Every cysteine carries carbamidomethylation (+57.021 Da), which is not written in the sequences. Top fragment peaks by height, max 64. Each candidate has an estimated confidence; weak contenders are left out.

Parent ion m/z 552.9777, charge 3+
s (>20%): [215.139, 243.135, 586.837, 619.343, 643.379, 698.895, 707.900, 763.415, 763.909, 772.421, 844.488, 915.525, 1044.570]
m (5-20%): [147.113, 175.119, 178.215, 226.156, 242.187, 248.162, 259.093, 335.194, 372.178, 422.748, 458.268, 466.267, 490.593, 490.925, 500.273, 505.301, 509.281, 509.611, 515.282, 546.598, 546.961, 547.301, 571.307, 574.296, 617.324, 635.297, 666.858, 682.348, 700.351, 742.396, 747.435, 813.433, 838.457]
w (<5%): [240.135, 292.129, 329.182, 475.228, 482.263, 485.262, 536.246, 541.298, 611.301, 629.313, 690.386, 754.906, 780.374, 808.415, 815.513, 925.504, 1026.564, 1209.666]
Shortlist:
#1 IEELKEAPKNGISTK, 0.99
Mods: none | Precursor mass error: +1.1 ppm | Intensity explained: 79% | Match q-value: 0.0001 | Observed mass: 1655.911 Da | Order not fixed by the main ion series: G11-I12
Fragment ions:
772.421,y14++
707.900,y13++
215.139,a2
243.135,b2
643.379,y12++
844.488,y8
763.909,y14-NH3++
698.895,y13-H2O++
586.837,y11++
619.343,y6
763.415,y14-H2O++
1044.570,y10
915.525,y9
372.178,b3
515.282,y14+++
335.194,y3
147.113,y1
505.301,y5
422.748,y8++
813.433,b7
259.093,internal EE
248.162,y2
547.301,p-NH3+++
458.268,y9++
500.273,internal EELK
226.156,internal PK
242.187,internal LK
747.435,y7
742.396,b6
485.262,b4
1026.564,y10-H2O
329.182,internal KEA

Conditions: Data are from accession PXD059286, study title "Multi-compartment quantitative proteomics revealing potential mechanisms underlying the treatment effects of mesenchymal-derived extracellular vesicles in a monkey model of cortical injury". Source species: Macaca mulatta. Sample details: material: depleted plasma; health: cortical injury of primary motor cortex; time: 14 days after injury (before second infusion). Proteolytic enzyme: trypsin. The instrument in this experiment was Orbitrap Fusion Lumos; ions were fragmented by HCD.